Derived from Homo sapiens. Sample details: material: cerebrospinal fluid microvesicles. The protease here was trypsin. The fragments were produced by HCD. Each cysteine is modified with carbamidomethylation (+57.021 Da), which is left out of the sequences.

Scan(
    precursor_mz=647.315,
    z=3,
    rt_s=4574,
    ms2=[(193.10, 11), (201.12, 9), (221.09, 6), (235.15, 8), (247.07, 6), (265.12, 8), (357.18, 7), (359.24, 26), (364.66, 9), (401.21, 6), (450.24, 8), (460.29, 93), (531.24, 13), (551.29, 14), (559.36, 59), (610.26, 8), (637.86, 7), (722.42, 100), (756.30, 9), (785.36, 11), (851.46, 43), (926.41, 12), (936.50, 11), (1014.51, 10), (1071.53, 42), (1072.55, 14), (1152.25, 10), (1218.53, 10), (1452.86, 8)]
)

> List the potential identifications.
{"MDAKM[+15.9949]YLGYEYVTAIR": 0.90, "M[+15.9949]DAKMYLGYEYVTAIR": 0.10}
These differ only in where the modification sits.

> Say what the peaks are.
722.42 [y6] | 460.29 [y4] | 559.36 [y5] | 851.46 [y7] | 359.24 [y3] | 926.41 [b8] | 193.10 [GY-CO internal] | 201.12 [VT internal] | 756.30 [b6] | 221.09 [GY internal] | 247.07 [b2]